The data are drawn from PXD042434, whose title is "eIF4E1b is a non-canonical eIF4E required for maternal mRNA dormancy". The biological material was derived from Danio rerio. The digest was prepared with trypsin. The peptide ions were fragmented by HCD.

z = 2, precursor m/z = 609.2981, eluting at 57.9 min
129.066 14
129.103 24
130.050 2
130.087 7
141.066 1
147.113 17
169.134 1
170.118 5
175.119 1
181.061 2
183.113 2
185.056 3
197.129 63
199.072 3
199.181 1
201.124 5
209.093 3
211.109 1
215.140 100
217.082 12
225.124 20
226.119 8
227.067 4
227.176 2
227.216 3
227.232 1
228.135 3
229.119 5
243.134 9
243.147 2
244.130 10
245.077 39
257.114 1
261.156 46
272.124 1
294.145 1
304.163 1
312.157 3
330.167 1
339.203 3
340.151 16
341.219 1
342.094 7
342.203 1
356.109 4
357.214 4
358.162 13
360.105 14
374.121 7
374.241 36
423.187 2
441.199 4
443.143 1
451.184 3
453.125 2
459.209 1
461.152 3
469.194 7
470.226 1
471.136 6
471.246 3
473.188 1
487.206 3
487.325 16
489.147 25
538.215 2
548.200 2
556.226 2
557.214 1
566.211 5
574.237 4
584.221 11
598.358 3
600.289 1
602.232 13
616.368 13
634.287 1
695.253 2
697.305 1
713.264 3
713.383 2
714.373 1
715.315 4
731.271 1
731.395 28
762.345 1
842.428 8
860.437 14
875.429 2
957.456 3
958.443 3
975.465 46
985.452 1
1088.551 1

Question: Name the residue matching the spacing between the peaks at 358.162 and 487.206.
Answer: A residue mass of 129.043, that of glutamate (E), matches the observed gap of 129.044.

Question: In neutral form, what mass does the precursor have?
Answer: M = (m/z − 1.00728) × 2 = 1216.582 Da.

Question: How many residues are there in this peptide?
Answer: Peptide length = 10 residues.

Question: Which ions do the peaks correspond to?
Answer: y1-H2O = 129.103, y1-NH3 = 130.087, y1 = 147.113, int(IL-CO) = 199.181, int(ID-CO) = 201.124, a2 = 215.140, int(DE-CO) = 217.082, b2-H2O = 225.124, int(DE-H2O) = 227.067, int(IL) = 227.176, int(LN) = 228.135, int(ID) = 229.119, b2 = 243.134, y2-H2O = 243.147, y2-NH3 = 244.130, int(DE) = 245.077, y2 = 261.156, a3 = 330.167, b3-H2O = 340.151, int(ILN) = 341.219, int(DED-H2O) = 342.094, int(EDE-H2O) = 356.109, y3-NH3 = 357.214, b3 = 358.162, int(DED) = 360.105, int(EDE) = 374.121, y3 = 374.241, a4 = 459.209, b4-H2O = 469.194, int(DEIL) = 471.246, int(IDED) = 473.188, b4 = 487.206, y4 = 487.325, int(DEDE) = 489.147, a5 = 574.237, b5-H2O = 584.221, y5-H2O = 598.358, p-H2O(2+) = 600.289, b5 = 602.232, y5 = 616.368, b6-H2O = 713.264, y6-H2O = 713.383, y6-NH3 = 714.373, b6 = 731.271, y6 = 731.395, y7-H2O = 842.428, y7 = 860.437, y8-NH3 = 958.443, y8 = 975.465, y9 = 1088.551

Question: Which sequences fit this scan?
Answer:
1. EIDEDEILNK (prob. 99%)

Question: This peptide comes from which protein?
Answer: Tropomodulin-2 isoform X1 (tmod2, A0AB32T8L0), residues 14 to 23.

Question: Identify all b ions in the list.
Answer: b2, b3, b4, b5 and b6.